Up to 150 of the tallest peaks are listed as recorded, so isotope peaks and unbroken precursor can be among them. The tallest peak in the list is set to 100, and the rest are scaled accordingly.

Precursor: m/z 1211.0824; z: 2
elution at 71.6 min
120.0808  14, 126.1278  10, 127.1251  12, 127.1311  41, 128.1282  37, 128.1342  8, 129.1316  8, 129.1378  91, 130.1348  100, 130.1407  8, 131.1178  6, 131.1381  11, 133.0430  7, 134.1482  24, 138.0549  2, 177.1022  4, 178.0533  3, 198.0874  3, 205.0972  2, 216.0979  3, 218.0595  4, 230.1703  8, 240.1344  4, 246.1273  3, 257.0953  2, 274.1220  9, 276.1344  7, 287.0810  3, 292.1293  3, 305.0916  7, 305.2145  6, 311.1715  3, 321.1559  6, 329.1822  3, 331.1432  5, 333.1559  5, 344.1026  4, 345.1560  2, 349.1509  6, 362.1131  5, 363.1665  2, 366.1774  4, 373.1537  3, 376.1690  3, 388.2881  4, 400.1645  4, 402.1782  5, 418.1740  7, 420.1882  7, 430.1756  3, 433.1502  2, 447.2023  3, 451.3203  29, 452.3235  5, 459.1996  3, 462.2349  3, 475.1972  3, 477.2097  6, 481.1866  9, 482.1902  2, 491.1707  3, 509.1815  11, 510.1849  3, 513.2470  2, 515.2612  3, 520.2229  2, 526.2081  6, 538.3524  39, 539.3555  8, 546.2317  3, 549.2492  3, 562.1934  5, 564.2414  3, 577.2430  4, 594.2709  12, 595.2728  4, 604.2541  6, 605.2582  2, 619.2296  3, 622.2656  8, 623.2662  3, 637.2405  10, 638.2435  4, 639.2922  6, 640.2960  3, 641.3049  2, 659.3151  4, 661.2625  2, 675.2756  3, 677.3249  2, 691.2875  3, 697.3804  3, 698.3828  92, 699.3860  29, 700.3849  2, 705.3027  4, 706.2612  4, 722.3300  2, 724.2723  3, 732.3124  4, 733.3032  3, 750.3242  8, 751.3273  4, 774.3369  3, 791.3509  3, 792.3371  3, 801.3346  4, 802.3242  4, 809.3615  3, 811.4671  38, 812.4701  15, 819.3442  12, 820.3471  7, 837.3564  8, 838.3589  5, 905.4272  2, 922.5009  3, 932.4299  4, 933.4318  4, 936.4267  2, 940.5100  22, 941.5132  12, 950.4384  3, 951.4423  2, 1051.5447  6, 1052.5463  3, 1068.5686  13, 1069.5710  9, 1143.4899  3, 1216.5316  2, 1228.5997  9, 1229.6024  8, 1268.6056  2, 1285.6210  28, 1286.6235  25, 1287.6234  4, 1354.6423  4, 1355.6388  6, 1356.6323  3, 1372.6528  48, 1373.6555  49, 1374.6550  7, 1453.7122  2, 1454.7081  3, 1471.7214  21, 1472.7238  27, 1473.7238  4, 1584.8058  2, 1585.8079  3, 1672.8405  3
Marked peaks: 120.0808 (immonium F) | 126.1278 (tag reporter) | 127.1251 (tag reporter) | 127.1311 (tag reporter) | 128.1282 (tag reporter) | 128.1342 (tag reporter) | 129.1316 (tag reporter) | 129.1378 (tag reporter) | 130.1348 (tag reporter) | 130.1407 (tag reporter) | 131.1381 (tag reporter) | 133.0430 (immonium C(cam)) | 134.1482 (tag reporter) | 177.1022 (int. GF-CO) | 198.0874 (int. QS-H2O) | 205.0972 (int. GF) | 216.0979 (int. QS) | 218.0595 (int. C[Carbamidomethyl]G) | 246.1273 (a2) | 274.1220 (b2) | 276.1344 (int. FQ) | 287.0810 (int. C[Carbamidomethyl]GS-H2O) | 292.1293 (int. SGF) | 305.0916 (int. C[Carbamidomethyl]GS) | 305.2145 (whole tag) | 311.1715 (int. QSI-H2O) | 329.1822 (int. QSI) | 331.1432 (b3) | 333.1559 (int. GFQ) | 345.1560 (int. FQS-H2O) | 349.1509 (int. GSGF) | 362.1131 (int. C[Carbamidomethyl]GSG) | 363.1665 (int. FQS) | 400.1645 (b4-H2O) | 418.1740 (b4) | 420.1882 (int. SGFQ) | 433.1502 (int. SGC[Carbamidomethyl]Q) | 447.2023 (a5) | 451.3203 (y1) | 452.3235 (y1 isotope) | 475.1972 (b5) | 538.3524 (y2) | 539.3555 (y2 isotope) | 594.2709 (a6) | 595.2728 (a6 isotope) | 604.2541 (b6-H2O) | 605.2582 (b6-H2O isotope) | 622.2656 (b6) | 623.2662 (b6 isotope) | 698.3828 (y3) | 699.3860 (y3 isotope) | 700.3849 (y3 2nd isotope) | 722.3300 (a7) | 732.3124 (b7-H2O) | 733.3032 (b7-NH3) | 750.3242 (b7) | 751.3273 (b7 isotope) | 809.3615 (a8) | 811.4671 (y4) | 812.4701 (y4 isotope) | 819.3442 (b8-H2O) | 820.3471 (b8-H2O isotope) | 837.3564 (b8) | 838.3589 (b8 isotope) | 922.5009 (y5-H2O) | 932.4299 (b9-H2O) | 933.4318 (b9-H2O isotope) | 940.5100 (y5) | 941.5132 (y5 isotope) | 950.4384 (b9) | 951.4423 (b9 isotope) | 1051.5447 (y6-NH3) | 1052.5463 (y6-NH3 isotope) | 1068.5686 (y6) | 1069.5710 (y6 isotope) | 1228.5997 (y7) | 1229.6024 (y7 isotope) | 1268.6056 (y8-NH3) | 1285.6210 (y8) | 1286.6235 (y8 isotope) | 1287.6234 (y8 2nd isotope) | 1354.6423 (y9-H2O) | 1355.6388 (y9-H2O isotope) | 1356.6323 (y9-H2O 2nd isotope) | 1372.6528 (y9) | 1373.6555 (y9 isotope) | 1374.6550 (y9 2nd isotope) | 1453.7122 (y10-H2O) | 1454.7081 (y10-H2O isotope) | 1471.7214 (y10) | 1472.7238 (y10 isotope) | 1473.7238 (y10 2nd isotope) | 1584.8058 (y11) | 1585.8079 (y11 isotope)
Putative peptide: LC[Carbamidomethyl]GSGFQSIVSGC[Carbamidomethyl]QEIC[Carbamidomethyl]SK[TMTpro]
Posterior probability: 99%
PTMs: carbamidomethylation on C2, carbamidomethylation on C13, carbamidomethylation on C17 and a TMTpro tag on K19 | Formula: C94[13C]7H166N26[15N]2O34S3 | Calculated monoisotopic mass: 2420.1459 Da | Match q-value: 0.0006 | Protein: 3-ketoacyl-CoA thiolase, mitochondrial (Acaa2, Q8BWT1) | Location: 91-109 | Organism: Mus musculus

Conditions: Organisms in this study: Acyrthosiphon pisum and Mus musculus. Recorded for this sample: material: tissue membrane protein fraction (pooled TMT mix of six tissues); tmt channels: kidney, heart, brain, liver, brown adipose tissue, white adipose tissue (2 replicates each), tissue mixture; extract: SDC-ACE enriched de-palmitoylated peptides; method: TMTpro labelling, high pH RP fractionation, Orbitrap Exploris 480, HCD; fraction: high pH fraction 04. Digest: trypsin. Dissociation method: HCD.